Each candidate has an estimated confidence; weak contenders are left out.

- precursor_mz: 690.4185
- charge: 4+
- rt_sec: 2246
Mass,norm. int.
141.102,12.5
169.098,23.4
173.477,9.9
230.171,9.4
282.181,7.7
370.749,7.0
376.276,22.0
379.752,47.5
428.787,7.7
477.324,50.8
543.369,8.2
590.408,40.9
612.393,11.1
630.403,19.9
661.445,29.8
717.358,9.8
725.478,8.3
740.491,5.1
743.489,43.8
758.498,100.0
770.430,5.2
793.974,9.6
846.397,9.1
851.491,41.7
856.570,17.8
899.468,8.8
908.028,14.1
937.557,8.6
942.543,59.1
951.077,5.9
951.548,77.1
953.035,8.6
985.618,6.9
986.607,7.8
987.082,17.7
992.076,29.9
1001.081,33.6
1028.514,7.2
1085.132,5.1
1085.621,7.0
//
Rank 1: (tmt)-SLLSILEEDK(tmt)DLSVPALTK(tmt)
Certainty: near certain, 99%
Mods: a TMT 6/10/11-plex tag on the N-terminus, a TMT 6/10/11-plex tag on K10 and a TMT 6/10/11-plex tag on K19
Molecular formula: C116[13C]12H219N24[15N]3O38
Precursor error: +3.7 ppm
Matched intensity: 88%
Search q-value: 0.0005
Species: Chlamydomonas reinhardtii
Observed mass: 2757.645 Da
Stretches of unproven order: S1-L3, E8-K10
Peaks accounted for:
758.50 → y5
951.55 → b13(2+)
942.54 → b13-18(2+)
477.32 → y2
379.75 → y5(2+)
743.49 → b5
851.49 → b11(2+)
590.41 → y3
1001.08 → b14(2+)
992.08 → b14-18(2+)
661.45 → y4
169.10 → internal-PA
376.28 → y1
630.40 → b4
856.57 → b6
908.03 → b12(2+)
141.10 → internal-PA-28
612.39 → b4-18
717.36 → internal-EDK(tmt)D
793.97 → b10(2+)
230.17 → tag ion
725.48 → b5-18
543.37 → b3
282.18 → internal-PAL
370.75 → y5-18(2+)
985.62 → b7
740.49 → y5-18
1085.13 → b16(2+)

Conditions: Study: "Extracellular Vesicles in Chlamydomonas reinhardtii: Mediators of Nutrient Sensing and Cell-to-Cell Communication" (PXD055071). organism=Chlamydomonas reinhardtii. Digestion was done with trypsin. Spectra were recorded on Orbitrap Fusion using HCD fragmentation.